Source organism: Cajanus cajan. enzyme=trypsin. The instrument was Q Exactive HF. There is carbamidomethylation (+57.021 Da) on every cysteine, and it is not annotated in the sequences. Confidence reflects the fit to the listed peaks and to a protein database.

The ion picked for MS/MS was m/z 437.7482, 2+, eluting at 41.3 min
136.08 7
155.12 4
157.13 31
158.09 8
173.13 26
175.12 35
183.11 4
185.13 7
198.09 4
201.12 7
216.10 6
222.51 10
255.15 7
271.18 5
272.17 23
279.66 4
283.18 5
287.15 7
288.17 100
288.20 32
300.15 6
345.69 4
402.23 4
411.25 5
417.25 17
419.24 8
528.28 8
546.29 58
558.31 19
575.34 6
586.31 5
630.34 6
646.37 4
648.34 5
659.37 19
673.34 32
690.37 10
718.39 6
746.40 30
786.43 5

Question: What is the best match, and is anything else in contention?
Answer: ALDFRPR
Match confidence: confident
Next best: none

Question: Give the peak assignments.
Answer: 157.13 a2, 158.09 y1-NH3, 175.12 y1, 185.13 b2, 255.15 y2-NH3, 272.17 y2, 279.66 y4-NH3 2+, 288.17 y4 2+, 300.15 b3, 345.69 y5 2+, 402.23 y6 2+, 411.25 y3-NH3, 558.31 y4-NH3, 575.34 y4, 673.34 y5-NH3, 690.37 y5, 786.43 y6-NH3

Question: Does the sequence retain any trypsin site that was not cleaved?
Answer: None.

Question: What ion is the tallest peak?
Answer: You are looking at y4 2+ at m/z 288.17, which corresponds to the last 4 residues (FRPR), charge 2+.

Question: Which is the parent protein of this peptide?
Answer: Serine hydroxymethyltransferase (KK1_001072, A0A151SJ95), residues 177 to 183.